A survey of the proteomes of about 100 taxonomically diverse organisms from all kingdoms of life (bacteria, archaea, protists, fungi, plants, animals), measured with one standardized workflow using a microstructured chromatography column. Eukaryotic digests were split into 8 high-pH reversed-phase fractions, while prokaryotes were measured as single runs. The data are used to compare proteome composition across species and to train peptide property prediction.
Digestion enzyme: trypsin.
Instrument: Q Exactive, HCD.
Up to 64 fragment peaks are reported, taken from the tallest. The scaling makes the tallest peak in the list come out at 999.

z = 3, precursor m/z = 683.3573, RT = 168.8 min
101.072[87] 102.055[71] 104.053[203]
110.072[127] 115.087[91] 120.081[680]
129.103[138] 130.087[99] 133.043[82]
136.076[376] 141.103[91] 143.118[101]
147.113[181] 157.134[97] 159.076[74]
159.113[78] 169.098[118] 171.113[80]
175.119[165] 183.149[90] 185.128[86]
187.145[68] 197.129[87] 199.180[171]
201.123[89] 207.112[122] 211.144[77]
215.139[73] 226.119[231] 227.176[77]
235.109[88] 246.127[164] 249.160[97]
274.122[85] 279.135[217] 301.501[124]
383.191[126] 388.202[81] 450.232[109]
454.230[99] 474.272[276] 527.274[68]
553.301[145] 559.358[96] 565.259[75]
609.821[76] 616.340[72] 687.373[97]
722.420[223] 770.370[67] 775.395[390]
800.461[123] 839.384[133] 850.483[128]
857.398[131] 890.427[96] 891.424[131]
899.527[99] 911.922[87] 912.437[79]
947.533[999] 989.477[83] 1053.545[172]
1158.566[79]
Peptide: QIDGLDQSMLPQYSAIIR [90%]
Calculated monoisotopic mass: 2047.0408 Da | Precursor error: +4.5 ppm | Share of listed intensity explained: 31% | Bonds covered: 7 of 17 | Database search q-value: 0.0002 | From protein: Kinase D interacting substrate 220 (KIDINS220, A0A8V0XI80) | Residues: 1237-1254 | Protein's organism: Gallus gallus | Residues the ladder does not order: Q1-Q7, M9-L10, S14-I17
Explained peaks: 101.072: a1; 104.053: imm M; 136.076: imm Y; 175.119: y1; 474.272: y8^2; 559.358: y5; 722.420: y6; 770.370: b7; 839.384: b8-18; 850.483: y7; 857.398: b8; 947.533: y8